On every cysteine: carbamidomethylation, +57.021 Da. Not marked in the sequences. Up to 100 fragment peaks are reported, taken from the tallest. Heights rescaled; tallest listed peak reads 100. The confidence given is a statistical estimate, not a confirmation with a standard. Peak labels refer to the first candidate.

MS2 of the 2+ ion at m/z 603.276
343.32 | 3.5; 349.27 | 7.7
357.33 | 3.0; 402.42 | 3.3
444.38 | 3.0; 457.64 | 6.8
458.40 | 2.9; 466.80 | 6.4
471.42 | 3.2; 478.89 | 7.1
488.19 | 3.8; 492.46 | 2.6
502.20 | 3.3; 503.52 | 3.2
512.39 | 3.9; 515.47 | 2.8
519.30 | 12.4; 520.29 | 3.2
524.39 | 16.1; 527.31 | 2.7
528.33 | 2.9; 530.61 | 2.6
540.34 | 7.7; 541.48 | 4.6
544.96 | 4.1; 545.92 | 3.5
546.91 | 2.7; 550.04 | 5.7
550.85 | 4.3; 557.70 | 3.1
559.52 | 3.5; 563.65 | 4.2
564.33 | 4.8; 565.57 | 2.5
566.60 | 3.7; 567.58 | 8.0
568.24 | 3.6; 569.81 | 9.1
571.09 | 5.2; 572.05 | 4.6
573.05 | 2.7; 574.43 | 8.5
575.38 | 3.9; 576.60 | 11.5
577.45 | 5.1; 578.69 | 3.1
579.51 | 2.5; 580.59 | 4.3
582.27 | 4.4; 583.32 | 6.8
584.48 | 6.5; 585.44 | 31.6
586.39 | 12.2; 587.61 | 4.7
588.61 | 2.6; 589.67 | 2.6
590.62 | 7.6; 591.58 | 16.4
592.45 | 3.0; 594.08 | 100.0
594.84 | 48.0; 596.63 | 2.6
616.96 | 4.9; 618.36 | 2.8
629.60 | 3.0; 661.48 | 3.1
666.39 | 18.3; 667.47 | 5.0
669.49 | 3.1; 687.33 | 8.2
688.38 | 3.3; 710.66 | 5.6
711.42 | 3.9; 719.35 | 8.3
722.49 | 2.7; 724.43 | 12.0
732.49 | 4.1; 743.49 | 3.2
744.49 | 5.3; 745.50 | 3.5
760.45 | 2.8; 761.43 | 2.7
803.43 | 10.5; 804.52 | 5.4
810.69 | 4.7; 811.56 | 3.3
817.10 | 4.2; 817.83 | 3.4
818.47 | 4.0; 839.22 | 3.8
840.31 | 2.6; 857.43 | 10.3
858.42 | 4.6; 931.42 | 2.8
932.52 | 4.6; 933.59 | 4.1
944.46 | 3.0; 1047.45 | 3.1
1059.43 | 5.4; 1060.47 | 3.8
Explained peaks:
349.27 y3
519.30 y5
666.39 y6
803.43 y7
932.52 y8
524.39 y9++
540.34 b5
687.33 b6
857.43 b8
944.46 b9
1059.43 b10
594.08 parent-H2O++
520.29 y5 isotope
667.47 y6 isotope
688.38 b6 isotope
804.52 y7 isotope
858.42 b8 isotope
1060.47 b10 isotope
Possible identities:
- GTDEHFGISDK (confident, 99%)
Modifications: none
Monoisotopic mass: 1204.5360 Da
Neutral mass: 1204.537 Da

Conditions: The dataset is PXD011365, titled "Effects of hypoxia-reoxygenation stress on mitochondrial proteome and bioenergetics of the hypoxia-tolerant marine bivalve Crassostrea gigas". Derived from Magallana gigas. Sample details: material: gill mitochondria; extract: phosphoprotein-enriched mitochondrial proteins. The proteins underwent trypsin digestion. Expect fragment mass errors of up to 0.5 m/z.